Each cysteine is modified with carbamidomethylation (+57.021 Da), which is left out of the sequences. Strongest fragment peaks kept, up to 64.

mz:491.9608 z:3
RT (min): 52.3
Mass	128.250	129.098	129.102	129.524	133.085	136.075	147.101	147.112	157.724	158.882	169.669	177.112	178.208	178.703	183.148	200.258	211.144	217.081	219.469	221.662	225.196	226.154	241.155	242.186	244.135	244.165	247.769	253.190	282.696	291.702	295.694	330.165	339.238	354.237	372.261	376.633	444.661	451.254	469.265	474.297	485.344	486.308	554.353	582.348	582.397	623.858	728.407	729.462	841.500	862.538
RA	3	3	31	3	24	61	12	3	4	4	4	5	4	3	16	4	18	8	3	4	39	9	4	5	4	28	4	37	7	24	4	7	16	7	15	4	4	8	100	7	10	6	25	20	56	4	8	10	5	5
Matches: {"(+26.02)-LITDIYFPIKPK": 0.90}
Mods: an acetaldehyde adduct on the N-terminus; Theoretical neutral mass: 1472.8643 Da; Error: -2.5 ppm; Intensity explained: 80%; Bond coverage: 10 of 11; Source protein: Uncharacterized protein (Fjoh_4774, A5FAJ4); Location: 329-340; Species: Flavobacterium johnsoniae; Neutral mass: 1472.861 Da; Residues the ladder does not order: L1-I2
Peak annotations: y1-H2O at 129.10 | imm(Y) at 136.08 | y1 at 147.11 | PI-CO internal at 183.15 | PI internal at 211.14 | TD internal at 217.08 | a2 at 225.20 | y2-H2O at 226.15 | IK internal at 242.19 | y2 at 244.17 | b2 at 253.19 | y5++ at 291.70 | ITD internal at 330.17 | PIK internal at 339.24 | b3 at 354.24 | y3 at 372.26 | b4-H2O at 451.25 | b4 at 469.27 | y4 at 485.34 | FPIK internal at 486.31 | a5 at 554.35 | b5 at 582.35 | y5 at 582.40 | y6 at 729.46

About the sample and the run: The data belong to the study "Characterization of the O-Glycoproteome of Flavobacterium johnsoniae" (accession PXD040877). This sample is of Flavobacterium johnsoniae UW101 origin. The sample: strain: UW101; extract: SDS-PAGE gel bands, trypsin digest. Cleavage enzyme: trypsin. For these measurements the instrument was Orbitrap Fusion Lumos.